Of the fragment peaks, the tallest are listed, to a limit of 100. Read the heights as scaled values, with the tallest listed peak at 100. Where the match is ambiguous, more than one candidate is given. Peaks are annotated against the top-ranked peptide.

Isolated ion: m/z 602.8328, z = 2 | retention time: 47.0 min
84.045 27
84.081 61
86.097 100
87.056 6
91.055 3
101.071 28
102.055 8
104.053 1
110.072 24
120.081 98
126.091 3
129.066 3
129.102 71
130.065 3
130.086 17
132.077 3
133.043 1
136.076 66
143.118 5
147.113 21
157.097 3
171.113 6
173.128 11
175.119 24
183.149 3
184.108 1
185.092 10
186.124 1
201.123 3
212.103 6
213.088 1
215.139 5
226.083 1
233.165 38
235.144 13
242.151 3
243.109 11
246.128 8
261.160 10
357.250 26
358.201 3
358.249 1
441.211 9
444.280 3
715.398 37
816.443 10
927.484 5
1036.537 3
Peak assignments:
Q-NH3 immonium 84.045
K-NH3 immonium 84.081
L/I immonium 86.097
Q immonium 101.071
F immonium 120.081
y1-H2O 129.102
y1-NH3 130.086
y1 147.113
internal PS-CO 157.097
internal PS 185.092
a2 233.165
internal LQ 242.151
b2 261.160
y3 357.250
y7++ 358.201
y4 444.280
y7 715.398
y8 816.443
y9-NH3 927.484
Suggested sequence: FLQTPSSSPLK
Certainty: 99%
Competing matches: n/a
PTMs: none
Molecular formula: C55H89N13O17
Calculated mass: 1203.6499 Da
Precursor error: +0.9 ppm
Intensity explained: 71%
Cleavages seen: 6 of 10
Measured neutral mass: 1203.651 Da

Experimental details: This one is from Arabidopsis thaliana. Liquid-grown seedling roots treated with NAA; DTSSP crosslinking, microsome solubilisation in CHAPS, anti-GFP magnetic bead co-IP; short SDS-PAGE, in-gel trypsin digestion; C18 nanoLC 60 min gradient, Q Exactive HF, top-12 HCD. Recorded for this sample: strain: Col-0; material: roots; treatment: naphthyl acetic acid; dose: 5 µM; time: 3 days after treatment (17 days growth); medium: 0.3x Murashige and Skoog, 1% sucrose, liquid; extract: anti-GFP co-immunoprecipitation of crosslinked microsomes. The digesting enzyme was trypsin.